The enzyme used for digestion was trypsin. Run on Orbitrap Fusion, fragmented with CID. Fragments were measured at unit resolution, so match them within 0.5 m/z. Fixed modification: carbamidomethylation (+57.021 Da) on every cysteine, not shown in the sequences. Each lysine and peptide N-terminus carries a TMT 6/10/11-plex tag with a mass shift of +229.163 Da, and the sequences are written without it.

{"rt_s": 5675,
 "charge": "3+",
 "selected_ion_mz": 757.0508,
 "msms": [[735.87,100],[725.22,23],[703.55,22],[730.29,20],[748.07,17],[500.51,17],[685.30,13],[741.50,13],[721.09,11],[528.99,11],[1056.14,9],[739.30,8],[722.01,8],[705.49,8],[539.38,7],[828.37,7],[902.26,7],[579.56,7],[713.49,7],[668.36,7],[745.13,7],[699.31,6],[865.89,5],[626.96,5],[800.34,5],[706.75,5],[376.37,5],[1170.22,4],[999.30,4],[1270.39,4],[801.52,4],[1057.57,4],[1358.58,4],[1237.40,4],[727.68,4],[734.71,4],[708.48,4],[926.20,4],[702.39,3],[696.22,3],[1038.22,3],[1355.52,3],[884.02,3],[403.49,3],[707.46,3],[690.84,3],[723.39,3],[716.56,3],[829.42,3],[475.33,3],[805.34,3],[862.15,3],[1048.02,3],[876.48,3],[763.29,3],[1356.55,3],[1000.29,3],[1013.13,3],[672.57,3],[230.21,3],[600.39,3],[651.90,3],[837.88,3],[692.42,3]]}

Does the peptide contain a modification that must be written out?
Yes. The peptide carries the following: oxidation on M3.

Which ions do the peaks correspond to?
y1+	376.37
y6++	500.51
y7++	528.99
y2+	539.38
y3+	668.36
b5+	763.29
y4+	805.34
y5+	902.26
b6+	926.20
y6+	999.30
y6+ 13C	1000.29
b9+	1270.39

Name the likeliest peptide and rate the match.
SGM[Oxidation]IEYWTGPPHEYK
Confidence: high
Other possibilities: none close